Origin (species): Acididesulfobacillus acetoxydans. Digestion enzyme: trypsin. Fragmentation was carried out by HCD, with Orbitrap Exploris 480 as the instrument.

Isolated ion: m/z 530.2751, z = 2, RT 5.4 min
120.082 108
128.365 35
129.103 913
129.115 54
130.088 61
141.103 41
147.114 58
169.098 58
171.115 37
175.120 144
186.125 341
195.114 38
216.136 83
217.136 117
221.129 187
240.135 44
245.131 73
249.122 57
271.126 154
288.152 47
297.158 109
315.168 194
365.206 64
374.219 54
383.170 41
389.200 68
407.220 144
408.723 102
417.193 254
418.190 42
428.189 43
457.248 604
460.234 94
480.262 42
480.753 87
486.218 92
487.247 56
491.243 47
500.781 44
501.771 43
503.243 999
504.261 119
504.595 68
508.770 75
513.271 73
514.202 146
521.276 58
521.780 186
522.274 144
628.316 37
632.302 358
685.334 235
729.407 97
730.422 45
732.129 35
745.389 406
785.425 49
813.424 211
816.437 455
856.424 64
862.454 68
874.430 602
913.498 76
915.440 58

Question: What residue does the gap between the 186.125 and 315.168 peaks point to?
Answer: The separation is 129.043, consistent with glutamate (E) at residue mass 129.043.

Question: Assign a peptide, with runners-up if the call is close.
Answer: GKEIEEQAR - 90%

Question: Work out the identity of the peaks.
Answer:
mz,ion
874.430,y(7)
745.389,y(6)
632.302,y(5)
186.125,b(2)
315.168,b(3)
175.120,y(1)
297.158,b(3)-H2O
856.424,y(7)-H2O
169.098,b(2)-NH3
521.276,prec-H2O++
129.115,immonium R
374.219,y(3)
501.771,y(8)++

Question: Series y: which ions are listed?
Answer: y1, y3, y5, y6, y7 and y8.

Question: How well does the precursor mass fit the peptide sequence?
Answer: Theoretical m/z 530.2751; mass error 0.0 ppm.

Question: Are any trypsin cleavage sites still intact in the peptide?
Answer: Missed cleavage count: 1; located after K2.